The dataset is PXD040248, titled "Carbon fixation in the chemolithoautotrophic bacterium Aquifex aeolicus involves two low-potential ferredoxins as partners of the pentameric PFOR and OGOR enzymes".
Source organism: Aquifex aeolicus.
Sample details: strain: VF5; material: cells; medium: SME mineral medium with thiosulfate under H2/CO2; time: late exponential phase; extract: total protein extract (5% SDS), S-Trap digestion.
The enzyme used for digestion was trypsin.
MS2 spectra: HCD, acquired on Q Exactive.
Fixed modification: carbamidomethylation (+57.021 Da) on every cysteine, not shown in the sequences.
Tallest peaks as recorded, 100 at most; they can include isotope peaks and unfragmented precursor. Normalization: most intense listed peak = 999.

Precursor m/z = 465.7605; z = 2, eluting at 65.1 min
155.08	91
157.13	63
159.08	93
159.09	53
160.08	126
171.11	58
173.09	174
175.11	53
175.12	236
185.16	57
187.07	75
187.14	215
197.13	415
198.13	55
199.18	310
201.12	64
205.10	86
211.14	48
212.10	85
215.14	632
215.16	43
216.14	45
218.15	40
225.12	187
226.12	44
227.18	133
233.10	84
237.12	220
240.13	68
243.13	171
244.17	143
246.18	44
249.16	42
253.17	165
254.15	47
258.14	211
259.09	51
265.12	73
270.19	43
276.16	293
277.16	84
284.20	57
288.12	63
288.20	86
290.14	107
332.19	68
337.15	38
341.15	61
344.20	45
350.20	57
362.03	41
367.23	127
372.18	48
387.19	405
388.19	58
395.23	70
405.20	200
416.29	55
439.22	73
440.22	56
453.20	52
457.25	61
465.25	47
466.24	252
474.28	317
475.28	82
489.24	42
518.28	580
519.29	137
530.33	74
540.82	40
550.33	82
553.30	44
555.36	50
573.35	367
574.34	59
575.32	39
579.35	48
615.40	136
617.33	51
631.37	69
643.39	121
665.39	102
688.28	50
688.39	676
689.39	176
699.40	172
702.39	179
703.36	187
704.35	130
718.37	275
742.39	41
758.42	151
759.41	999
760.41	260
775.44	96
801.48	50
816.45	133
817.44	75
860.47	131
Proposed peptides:
1. ELGLIEEK [99%]
Mods: none
Chemical formula: C41H71N9O15
Monoisotopic mass: 929.5070 Da
Mass error: -0.6 ppm
Share of listed intensity explained: 31%
Backbone bonds with an ion: 6 of 7
Taxon: Aquifex aeolicus
Residues whose order the peaks leave open: E7-K8
Ions assigned: 215.14 (a2) | 216.14 (a2 M+1) | 225.12 (b2-H2O) | 243.13 (b2) | 258.14 (y2-H2O) | 276.16 (y2) | 277.16 (y2 M+1) | 284.20 (int LGL) | 372.18 (int IEE) | 387.19 (y3-H2O) | 388.19 (y3-H2O M+1) | 395.23 (b4-H2O) | 405.20 (y3) | 518.28 (y4) | 519.29 (y4 M+1) | 631.37 (y5) | 688.39 (y6) | 689.39 (y6 M+1) | 801.48 (y7)